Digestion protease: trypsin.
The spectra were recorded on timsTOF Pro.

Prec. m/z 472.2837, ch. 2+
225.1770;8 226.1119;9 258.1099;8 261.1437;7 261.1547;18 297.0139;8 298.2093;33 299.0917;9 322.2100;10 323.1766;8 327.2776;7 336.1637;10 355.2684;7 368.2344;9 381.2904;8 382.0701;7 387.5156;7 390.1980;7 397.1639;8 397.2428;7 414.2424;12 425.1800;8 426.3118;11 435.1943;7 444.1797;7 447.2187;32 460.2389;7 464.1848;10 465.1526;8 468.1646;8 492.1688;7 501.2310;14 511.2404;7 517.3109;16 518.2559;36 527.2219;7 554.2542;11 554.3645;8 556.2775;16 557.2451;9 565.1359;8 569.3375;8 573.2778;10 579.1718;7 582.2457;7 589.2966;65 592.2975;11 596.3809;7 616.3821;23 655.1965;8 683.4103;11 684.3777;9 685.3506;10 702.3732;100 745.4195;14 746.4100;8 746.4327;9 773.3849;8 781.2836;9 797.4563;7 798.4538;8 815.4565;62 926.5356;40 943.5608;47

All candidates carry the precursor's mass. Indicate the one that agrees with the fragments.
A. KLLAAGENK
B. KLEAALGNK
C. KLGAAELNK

Result: A, KLLAAGENK. Matched b and y ions per candidate: 12 for A, 5 for B and 6 for C.

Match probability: 99%
Assigned peaks:
mz,ion
258.1099,internal AGE
261.1547,y2
298.2093,internal LLA
327.2776,a3
355.2684,b3
390.1980,y3
426.3118,b4
447.2187,y4
501.2310,y5-NH3
518.2559,y5
554.3645,b6
589.2966,y6
683.4103,b7
684.3777,y7-H2O
685.3506,y7-NH3
702.3732,y7
797.4563,b8
815.4565,y8
943.5608,precursor